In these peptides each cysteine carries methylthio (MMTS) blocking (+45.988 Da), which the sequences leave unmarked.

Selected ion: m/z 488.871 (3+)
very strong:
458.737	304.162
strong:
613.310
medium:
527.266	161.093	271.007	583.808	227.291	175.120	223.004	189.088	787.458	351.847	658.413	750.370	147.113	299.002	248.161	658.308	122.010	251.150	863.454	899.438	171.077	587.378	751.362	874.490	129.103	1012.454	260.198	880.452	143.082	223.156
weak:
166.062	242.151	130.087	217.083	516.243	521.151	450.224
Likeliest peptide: CCLHPFRPDER, probability 99%
Modified residues: only the fixed ones
Chemical formula: C60H93N19O16S4
Monoisotopic mass: 1463.5931 Da
Intensity explained: 61%
Bond coverage: 7 of 10
Stretches of unproven order: P5-R7, P8-D9
Assigned peaks: 175.120 = y1 | 304.162 = y2 | 516.243 = y4 | 458.737 = y7++ | 527.266 = y8++ | 351.847 = y8+++ | 583.808 = y9++ | 658.308 = y10++ | 299.002 = b2 | 899.438 = y7-NH3 | 450.224 = y7-NH3++ | 122.010 = a1 | 271.007 = a2 | 223.156 = int. LH-CO | 251.150 = int. LH | 613.310 = int. PFRPD

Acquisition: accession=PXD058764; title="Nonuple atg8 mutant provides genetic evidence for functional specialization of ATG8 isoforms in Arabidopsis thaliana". The sample originates from Arabidopsis thaliana. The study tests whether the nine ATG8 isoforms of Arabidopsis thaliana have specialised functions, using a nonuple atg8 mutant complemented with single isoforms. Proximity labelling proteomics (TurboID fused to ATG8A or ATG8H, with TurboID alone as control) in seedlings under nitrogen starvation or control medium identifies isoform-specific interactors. Sample details: strain: Col-0; material: seedlings, 7-day-old; extract: streptavidin pull-down of biotinylated proteins, on-bead trypsin digest. Digestion protease: trypsin. The spectra come from Orbitrap Exploris 480, and fragmentation was by HCD.